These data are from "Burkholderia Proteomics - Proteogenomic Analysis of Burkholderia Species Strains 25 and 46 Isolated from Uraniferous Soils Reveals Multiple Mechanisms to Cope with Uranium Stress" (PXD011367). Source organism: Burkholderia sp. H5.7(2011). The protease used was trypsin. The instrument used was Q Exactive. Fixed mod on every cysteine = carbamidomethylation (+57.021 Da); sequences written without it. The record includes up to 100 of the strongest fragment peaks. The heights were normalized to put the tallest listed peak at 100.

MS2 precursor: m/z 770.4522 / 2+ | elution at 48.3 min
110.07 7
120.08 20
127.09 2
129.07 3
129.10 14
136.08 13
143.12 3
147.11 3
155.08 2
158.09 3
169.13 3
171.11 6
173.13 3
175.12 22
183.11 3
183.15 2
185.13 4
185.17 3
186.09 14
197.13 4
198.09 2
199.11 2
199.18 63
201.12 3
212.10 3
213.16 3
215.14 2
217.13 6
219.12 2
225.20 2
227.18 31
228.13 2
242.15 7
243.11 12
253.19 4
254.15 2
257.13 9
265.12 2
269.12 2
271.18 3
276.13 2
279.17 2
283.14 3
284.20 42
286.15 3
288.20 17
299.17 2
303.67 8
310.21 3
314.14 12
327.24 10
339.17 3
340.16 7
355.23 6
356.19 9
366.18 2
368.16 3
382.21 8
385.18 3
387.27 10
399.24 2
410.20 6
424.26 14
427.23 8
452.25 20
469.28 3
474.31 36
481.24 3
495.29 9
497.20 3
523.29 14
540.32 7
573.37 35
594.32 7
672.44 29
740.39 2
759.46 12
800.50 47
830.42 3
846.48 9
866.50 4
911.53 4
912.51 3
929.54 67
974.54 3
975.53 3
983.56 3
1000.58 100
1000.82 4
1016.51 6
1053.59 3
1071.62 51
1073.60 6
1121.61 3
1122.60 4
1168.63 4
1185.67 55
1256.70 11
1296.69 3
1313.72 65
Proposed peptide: LLGANAAEQVVSVLR
Certainty: confident, 99%
Mods: none; Molecular formula: C67H118N20O21; Theoretical neutral mass: 1538.8780 Da; Matched intensity: 76%; Bonds covered: 13 of 14; Neutral mass: 1538.890 Da
Explained peaks: internal-GA 129.07, internal-LG-CO 143.12, y1-NH3 158.09, internal-LG 171.11, y1 175.12, internal-VL-CO 185.17, internal-AN 186.09, a2 199.18, internal-VL 213.16, b2 227.18, internal-QV 228.13, internal-LGA 242.15, internal-GAN 243.11, internal-ANA 257.13, y2-NH3 271.18, b3 284.20, y2 288.20, internal-GANA 314.14, a4 327.24, b4 355.23, internal-LGAN 356.19, y3 387.27, b5-NH3 452.25, b5 469.28, y4 474.31, b6-NH3 523.29, b6 540.32, y5 573.37, b7-NH3 594.32, y6 672.44, b8 740.39, y7 800.50, y8-H2O 911.53, y8-NH3 912.51, y8 929.54, y9-NH3 983.56, y9 1000.58, y10 1071.62, y11-NH3 1168.63, y11 1185.67, y12 1256.70, y13-NH3 1296.69, y13 1313.72